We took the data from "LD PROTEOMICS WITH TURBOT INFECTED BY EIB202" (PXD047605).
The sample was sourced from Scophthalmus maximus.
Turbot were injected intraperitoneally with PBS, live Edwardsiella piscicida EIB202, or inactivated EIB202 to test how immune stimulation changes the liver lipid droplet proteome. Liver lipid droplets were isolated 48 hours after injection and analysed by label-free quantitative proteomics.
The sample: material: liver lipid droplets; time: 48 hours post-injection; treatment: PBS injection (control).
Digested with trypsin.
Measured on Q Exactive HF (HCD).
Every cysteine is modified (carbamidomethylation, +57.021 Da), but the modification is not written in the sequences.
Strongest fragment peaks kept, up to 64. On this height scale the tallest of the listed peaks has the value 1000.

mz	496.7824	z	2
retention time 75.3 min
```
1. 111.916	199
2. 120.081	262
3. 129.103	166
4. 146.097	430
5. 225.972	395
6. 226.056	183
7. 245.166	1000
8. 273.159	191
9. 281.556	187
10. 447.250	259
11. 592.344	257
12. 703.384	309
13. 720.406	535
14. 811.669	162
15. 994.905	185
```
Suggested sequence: KGSVMTLTR
ID confidence: 60%
What each peak is: 720.406 is y6+, 273.159 is b3+ +KGS, 703.384 is y6-NH3+